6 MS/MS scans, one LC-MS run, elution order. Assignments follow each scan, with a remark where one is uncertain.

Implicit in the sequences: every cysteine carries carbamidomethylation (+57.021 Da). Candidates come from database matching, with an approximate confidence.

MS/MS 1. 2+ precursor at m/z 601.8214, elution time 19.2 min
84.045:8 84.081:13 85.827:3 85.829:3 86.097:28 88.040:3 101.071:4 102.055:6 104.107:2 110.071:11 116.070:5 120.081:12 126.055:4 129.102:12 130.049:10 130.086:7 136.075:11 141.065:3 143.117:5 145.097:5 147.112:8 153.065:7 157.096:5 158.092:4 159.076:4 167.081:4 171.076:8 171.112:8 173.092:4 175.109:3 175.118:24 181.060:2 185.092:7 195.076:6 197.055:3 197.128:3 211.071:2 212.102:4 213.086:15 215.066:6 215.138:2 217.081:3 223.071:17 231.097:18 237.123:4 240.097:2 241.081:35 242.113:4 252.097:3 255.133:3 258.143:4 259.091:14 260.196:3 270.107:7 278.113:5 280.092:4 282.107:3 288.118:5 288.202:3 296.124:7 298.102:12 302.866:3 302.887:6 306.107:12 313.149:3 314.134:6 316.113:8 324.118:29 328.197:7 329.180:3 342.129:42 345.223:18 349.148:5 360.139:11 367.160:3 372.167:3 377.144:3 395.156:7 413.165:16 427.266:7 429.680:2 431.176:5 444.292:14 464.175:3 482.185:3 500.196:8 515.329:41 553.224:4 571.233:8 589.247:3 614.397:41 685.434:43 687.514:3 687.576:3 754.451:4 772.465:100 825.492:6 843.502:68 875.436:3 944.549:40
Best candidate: [Acetyl]-DTTASAVAVGLR
Chance of being right: 0.85
Modified residues: acetylation on the N-terminus; Explained intensity: 65%
Fragment annotation:
m/z 86.097: immonium L/I
m/z 88.040: immonium D
m/z 129.102: int(VG-CO)
m/z 130.049: a1
m/z 141.065: int(AS-H2O)
m/z 143.117: int(AV-CO)
m/z 145.097: int(TA-CO)
m/z 157.096: int(VG)
m/z 158.092: y1-NH3
m/z 159.076: int(AS)
m/z 171.112: int(AV)
m/z 173.092: int(TA)
m/z 175.118: y1
m/z 231.097: a2
m/z 241.081: b2-H2O
m/z 258.143: int(SAV)
m/z 259.091: b2
m/z 288.202: y2
m/z 328.197: y3-NH3
m/z 329.180: int(ASAV)
m/z 342.129: b3-H2O
m/z 345.223: y3
m/z 360.139: b3
m/z 413.165: b4-H2O
m/z 427.266: y4-NH3
m/z 431.176: b4
m/z 444.292: y4
m/z 500.196: b5-H2O
m/z 515.329: y5
m/z 571.233: b6-H2O
m/z 589.247: b6
m/z 614.397: y6
m/z 685.434: y7
m/z 754.451: y8-H2O
m/z 772.465: y8
m/z 825.492: y9-H2O
m/z 843.502: y9
m/z 944.549: y10

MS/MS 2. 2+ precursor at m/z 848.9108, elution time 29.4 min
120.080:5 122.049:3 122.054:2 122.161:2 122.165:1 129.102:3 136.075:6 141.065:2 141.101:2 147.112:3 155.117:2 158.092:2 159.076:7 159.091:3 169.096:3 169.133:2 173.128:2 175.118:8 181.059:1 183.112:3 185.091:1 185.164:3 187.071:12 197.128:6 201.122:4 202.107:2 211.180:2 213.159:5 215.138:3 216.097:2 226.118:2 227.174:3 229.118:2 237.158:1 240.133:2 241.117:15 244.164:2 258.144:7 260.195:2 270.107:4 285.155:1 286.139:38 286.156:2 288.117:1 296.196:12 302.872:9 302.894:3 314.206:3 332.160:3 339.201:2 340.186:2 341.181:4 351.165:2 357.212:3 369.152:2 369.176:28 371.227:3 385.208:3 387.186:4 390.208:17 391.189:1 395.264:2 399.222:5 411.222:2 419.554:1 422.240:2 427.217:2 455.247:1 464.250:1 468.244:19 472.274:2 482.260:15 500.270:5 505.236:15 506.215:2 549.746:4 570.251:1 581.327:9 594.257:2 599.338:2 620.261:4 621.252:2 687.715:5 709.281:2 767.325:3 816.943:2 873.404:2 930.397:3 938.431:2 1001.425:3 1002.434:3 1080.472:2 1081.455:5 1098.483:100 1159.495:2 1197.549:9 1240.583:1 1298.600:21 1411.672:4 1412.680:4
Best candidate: N[Deamidated]AVITVPAYFN[Deamidated]DSQR
Chance of being right: 0.98
Modified residues: deamidation on N1 and deamidation on N11; Explained intensity: 68%
Fragment annotation:
m/z 120.080: immonium F
m/z 136.075: immonium Y
m/z 141.101: int(PA-CO)
m/z 158.092: y1-NH3
m/z 159.076: a2
m/z 169.096: int(PA)
m/z 169.133: int(VP-CO)
m/z 173.128: int(TV-CO)
m/z 175.118: y1
m/z 183.112: int(TV-H2O)
m/z 185.164: int(VI-CO)
m/z 187.071: b2
m/z 197.128: int(VP)
m/z 201.122: int(TV)
m/z 213.159: int(VI)
m/z 215.138: int(IT)
m/z 216.097: int(SQ)
m/z 258.144: a3
m/z 286.139: b3
m/z 296.196: int(VIT-H2O)
m/z 314.206: int(VIT)
m/z 332.160: int(PAY)
m/z 371.227: a4
m/z 390.208: y3
m/z 399.222: b4
m/z 472.274: a5
m/z 482.260: b5-H2O
m/z 500.270: b5
m/z 505.236: y4
m/z 549.746: y9^2
m/z 581.327: b6-H2O
m/z 594.257: int(PAYFN[Deamidated])
m/z 599.338: b6
m/z 620.261: y5
m/z 709.281: int(PAYFN[Deamidated]D)
m/z 767.325: y6
m/z 930.397: y7
m/z 1001.425: y8
m/z 1002.434: y8 isotope
m/z 1080.472: y9-H2O
m/z 1081.455: y9-NH3
m/z 1098.483: y9
m/z 1197.549: y10
m/z 1298.600: y11
m/z 1411.672: y12
m/z 1412.680: y12 isotope

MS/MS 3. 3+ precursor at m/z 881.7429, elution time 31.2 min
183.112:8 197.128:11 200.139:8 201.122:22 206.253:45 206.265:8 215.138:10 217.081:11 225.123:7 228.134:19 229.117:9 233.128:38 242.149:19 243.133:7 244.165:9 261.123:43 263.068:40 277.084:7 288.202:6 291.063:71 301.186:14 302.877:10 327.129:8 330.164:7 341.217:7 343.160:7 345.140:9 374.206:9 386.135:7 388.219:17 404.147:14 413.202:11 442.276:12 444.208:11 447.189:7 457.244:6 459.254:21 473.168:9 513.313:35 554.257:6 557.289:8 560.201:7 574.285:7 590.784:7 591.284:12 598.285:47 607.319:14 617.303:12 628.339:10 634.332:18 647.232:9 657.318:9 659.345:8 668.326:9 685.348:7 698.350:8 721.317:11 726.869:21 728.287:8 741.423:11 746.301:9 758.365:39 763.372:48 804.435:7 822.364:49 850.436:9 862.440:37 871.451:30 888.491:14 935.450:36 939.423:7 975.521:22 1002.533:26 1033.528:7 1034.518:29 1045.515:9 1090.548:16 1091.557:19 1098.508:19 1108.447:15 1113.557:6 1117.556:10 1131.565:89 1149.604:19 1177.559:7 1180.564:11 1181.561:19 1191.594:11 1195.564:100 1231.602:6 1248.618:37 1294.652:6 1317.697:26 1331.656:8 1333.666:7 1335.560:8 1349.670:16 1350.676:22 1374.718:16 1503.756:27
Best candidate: unidentified

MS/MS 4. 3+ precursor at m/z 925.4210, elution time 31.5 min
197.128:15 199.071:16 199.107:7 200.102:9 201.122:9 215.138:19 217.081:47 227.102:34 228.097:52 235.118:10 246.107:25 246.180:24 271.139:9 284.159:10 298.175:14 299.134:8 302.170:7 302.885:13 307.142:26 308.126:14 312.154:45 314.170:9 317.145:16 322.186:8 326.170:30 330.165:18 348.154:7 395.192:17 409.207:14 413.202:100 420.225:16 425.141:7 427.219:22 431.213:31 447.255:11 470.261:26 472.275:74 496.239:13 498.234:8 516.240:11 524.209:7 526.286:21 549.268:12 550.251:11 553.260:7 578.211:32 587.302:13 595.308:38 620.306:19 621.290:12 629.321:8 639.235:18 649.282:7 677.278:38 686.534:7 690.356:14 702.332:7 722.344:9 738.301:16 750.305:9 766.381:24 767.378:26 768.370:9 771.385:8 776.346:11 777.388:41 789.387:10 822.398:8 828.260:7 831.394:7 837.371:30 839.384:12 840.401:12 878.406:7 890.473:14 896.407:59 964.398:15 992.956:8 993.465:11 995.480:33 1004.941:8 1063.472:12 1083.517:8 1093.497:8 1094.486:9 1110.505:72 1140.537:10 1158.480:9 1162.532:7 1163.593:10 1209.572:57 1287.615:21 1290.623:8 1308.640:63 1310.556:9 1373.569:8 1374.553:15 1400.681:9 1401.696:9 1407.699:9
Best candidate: SSAAQAIHPGYGFLSEN[Deamidated]M[Oxidation]EFAELCK
Chance of being right: 0.95
Modified residues: deamidation on N17 and oxidation on M18; Explained intensity: 29%
Fragment annotation:
m/z 228.097: b3-H2O
m/z 246.107: b3
m/z 271.139: int(AAQ)
m/z 299.134: b4-H2O
m/z 307.142: y2
m/z 312.154: int(LSE-H2O)
m/z 314.170: int(AEL)
m/z 317.145: b4
m/z 322.186: int(AIH)
m/z 330.165: int(LSE)
m/z 348.154: int(EFA)
m/z 420.225: y3
m/z 498.234: b6-H2O
m/z 516.240: b6
m/z 549.268: y4
m/z 620.306: y5
m/z 629.321: b7
m/z 766.381: b8
m/z 767.378: y6
m/z 837.371: y14-H2O^2
m/z 878.406: y7-H2O
m/z 896.407: y7
m/z 1004.941: y17^2
m/z 1083.517: b11
m/z 1140.537: b12
m/z 1158.480: y9
m/z 1287.615: b13
m/z 1310.556: y11-CH4SO
m/z 1374.553: y11
m/z 1400.681: b14
m/z 1401.696: b14 isotope

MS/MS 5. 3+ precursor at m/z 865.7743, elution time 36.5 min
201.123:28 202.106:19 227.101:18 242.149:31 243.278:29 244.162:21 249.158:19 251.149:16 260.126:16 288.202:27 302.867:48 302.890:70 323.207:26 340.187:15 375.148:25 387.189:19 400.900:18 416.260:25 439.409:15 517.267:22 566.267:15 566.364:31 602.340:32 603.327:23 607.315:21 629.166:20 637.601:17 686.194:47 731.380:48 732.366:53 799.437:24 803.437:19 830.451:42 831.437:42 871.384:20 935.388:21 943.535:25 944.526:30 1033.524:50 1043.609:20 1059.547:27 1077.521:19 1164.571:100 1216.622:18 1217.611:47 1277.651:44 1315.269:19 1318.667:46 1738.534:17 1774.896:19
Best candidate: LQVEHPVTEMITGTDLVEWQ[Deamidated]LR
Chance of being right: 0.25
Fragment annotation:
m/z 201.123: int(VT)
m/z 242.149: b2
m/z 260.126: int(TGT)
m/z 288.202: y2
m/z 323.207: b3-H2O
m/z 375.148: int(TGTD)
m/z 387.189: int(GTDL)
m/z 517.267: b9^2
m/z 603.327: y4
m/z 607.315: b5
m/z 732.366: y5
m/z 803.437: b7
m/z 831.437: y6
m/z 944.526: y7
m/z 1033.524: b9
m/z 1059.547: y8
m/z 1164.571: b10
m/z 1217.611: y10
m/z 1277.651: b11
m/z 1318.667: y11

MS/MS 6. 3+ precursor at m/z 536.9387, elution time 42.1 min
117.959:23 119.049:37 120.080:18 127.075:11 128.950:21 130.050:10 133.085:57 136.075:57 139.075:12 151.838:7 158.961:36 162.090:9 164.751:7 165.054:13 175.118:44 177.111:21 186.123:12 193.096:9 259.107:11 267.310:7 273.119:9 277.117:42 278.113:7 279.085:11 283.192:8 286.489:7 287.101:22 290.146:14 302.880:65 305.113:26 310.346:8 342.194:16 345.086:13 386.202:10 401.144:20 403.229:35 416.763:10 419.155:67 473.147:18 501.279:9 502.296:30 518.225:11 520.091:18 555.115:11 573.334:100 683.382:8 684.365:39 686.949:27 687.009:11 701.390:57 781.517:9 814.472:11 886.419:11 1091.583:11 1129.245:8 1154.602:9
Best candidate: [Acetyl]-DFNVGGYIQAVLDR
Chance of being right: 0.80
Fragment annotation:
m/z 120.080: immonium F
m/z 130.050: a1
m/z 136.075: immonium Y
m/z 175.118: y1
m/z 273.119: y2-NH3
m/z 277.117: a2
m/z 278.113: int(GGY)
m/z 287.101: b2-H2O
m/z 290.146: y2
m/z 305.113: b2
m/z 342.194: y6-H2O^2
m/z 386.202: y3-NH3
m/z 401.144: b3-H2O
m/z 403.229: y3
m/z 419.155: b3
m/z 502.296: y4
m/z 518.225: b4
m/z 573.334: y5
m/z 683.382: y6-H2O
m/z 684.365: y6-NH3
m/z 701.390: y6
m/z 814.472: y7
m/z 1091.583: y10

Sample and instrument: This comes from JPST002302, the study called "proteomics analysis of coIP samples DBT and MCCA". The sample was taken from Mus musculus. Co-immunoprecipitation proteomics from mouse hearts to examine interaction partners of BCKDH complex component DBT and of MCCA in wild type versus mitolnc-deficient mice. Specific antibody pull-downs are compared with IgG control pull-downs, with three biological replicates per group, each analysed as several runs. The sample: genotype: wild type; treatment: anti-MCCA antibody pull-down. The digest was prepared with trypsin. The spectra come from Q Exactive, and fragmentation was by HCD.